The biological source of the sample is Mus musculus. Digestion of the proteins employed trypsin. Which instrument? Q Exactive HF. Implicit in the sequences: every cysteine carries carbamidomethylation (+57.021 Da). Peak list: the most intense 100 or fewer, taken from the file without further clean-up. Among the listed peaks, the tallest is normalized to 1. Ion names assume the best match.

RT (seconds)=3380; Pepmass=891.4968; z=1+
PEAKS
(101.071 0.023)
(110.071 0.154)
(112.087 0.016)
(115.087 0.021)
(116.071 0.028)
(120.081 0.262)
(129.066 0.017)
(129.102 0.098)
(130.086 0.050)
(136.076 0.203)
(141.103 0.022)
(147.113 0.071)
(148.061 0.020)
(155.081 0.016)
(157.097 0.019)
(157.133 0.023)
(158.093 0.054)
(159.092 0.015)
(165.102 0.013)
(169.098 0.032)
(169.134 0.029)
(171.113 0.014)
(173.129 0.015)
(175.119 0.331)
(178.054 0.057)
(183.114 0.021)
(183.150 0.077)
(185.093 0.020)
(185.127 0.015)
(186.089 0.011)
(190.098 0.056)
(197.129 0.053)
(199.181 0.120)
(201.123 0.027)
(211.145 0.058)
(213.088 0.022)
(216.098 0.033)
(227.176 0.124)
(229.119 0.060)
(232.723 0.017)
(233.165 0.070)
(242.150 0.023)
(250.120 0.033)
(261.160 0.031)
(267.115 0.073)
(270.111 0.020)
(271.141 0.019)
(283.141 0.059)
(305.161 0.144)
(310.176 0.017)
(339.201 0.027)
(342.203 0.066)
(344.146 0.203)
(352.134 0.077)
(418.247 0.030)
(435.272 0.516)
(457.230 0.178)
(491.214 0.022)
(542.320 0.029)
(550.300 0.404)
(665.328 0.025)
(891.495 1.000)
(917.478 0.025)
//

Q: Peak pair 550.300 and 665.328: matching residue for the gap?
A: Observed 115.028, residue mass 115.027, matched to aspartate (D).

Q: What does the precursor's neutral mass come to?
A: A neutral mass of 890.490 Da follows from (m/z − 1.00728) × 1.

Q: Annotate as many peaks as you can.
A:
175.119 y1
435.272 y3
550.300 y4
665.328 y5
227.176 b2
342.203 b3
457.230 b4
199.181 a2
891.495 parent
201.123 int LD-CO
229.119 int LD
233.165 int LF-CO
261.160 int LF
344.146 int LDD
491.214 int DDLF
112.087 immonium R-NH3
120.081 immonium F

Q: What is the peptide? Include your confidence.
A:
1. LLDDLFR | 99%

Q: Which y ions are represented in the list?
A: y1, y3, y4 and y5.

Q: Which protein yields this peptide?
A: Apoptotic chromatin condensation inducer in the nucleus (Acin1, Q9JIX8), residues 1209 to 1215.

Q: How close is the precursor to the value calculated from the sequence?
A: Calculation gives m/z 891.4934, hence an error of +3.8 ppm.

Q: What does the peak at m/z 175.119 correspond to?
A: m/z 175.119 is labelled y1, which refers to the last residue (R), charge 1+.